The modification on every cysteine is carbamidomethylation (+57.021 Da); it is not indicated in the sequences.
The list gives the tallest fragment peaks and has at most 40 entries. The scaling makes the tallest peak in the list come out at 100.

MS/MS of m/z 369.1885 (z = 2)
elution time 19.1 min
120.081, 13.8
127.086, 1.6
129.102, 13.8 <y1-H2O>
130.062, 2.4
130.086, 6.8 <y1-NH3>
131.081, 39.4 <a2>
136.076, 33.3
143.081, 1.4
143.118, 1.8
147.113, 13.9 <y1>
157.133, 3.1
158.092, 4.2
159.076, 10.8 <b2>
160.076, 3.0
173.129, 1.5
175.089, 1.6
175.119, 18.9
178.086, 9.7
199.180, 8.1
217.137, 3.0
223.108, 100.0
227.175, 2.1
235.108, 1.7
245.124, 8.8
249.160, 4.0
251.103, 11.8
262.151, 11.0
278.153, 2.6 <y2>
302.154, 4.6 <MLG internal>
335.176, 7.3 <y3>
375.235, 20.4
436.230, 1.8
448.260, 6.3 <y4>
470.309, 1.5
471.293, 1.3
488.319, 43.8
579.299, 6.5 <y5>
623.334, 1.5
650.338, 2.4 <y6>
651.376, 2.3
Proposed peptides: {"SAMLGMK": 0.99}
PTMs: none
Elemental formula: C30H56N8O9S2
Calculated monoisotopic mass: 736.3612 Da
Intensity explained: 26%
Backbone bonds with an ion: 6 of 6
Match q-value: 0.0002
Residues whose order the peaks leave open: none

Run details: The digest was prepared with trypsin. Fragment spectra were generated by HCD and measured on Q Exactive HF.